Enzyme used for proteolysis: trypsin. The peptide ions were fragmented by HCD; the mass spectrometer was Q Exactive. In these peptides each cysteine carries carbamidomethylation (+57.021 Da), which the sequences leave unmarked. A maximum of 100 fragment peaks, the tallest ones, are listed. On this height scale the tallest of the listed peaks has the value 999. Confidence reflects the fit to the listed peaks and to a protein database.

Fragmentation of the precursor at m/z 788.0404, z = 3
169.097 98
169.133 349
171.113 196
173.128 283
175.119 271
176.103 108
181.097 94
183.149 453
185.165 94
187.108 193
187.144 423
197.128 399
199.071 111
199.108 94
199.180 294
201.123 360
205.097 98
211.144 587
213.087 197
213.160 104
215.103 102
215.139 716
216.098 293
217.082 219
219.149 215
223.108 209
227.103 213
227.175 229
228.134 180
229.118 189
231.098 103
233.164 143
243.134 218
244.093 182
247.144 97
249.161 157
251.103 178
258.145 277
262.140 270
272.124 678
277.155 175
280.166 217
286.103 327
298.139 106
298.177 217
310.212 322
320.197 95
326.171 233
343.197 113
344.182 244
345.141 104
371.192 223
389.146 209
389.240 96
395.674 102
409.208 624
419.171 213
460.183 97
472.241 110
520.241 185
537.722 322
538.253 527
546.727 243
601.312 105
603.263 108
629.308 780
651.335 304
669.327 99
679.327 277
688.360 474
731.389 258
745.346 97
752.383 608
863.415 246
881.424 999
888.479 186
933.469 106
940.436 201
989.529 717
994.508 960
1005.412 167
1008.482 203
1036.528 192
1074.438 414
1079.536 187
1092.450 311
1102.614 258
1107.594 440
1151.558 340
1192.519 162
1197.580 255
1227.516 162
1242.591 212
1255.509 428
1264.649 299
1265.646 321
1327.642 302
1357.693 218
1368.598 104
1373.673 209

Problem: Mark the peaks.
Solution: 262.140 y2 +DK; 409.208 y3 +F; 538.253 y4 +E; 651.335 y5 +I; 326.171 y5++; 752.383 y6 +T; 881.424 y7 +E; 994.508 y8 +L; 1107.594 y9 +L; 1357.693 y11 +SY; 419.171 b3 +M(+15.99)RD; 629.308 b5 +PL; 1005.412 b8 +CSE; 1092.450 b9 +S; 546.727 b9++; 1255.509 b10 +Y; 1368.598 b11 +L; 520.241 y4-H2O; 863.415 y7-H2O; 1074.438 b9-H2O; 537.722 b9-H2O++; 601.312 a5; 1227.516 a10; 344.182 int(LET)

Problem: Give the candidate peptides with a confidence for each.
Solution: M(+15.99)RDPLCSESYLLETIEFDK - 99%

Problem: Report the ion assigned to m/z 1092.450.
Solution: m/z 1092.450 represents b9, namely the first 9 residues (MRDPLCSES), charge 1+.

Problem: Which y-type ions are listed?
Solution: y2, y3, y4, y5, y6, y7, y8, y9 and y11.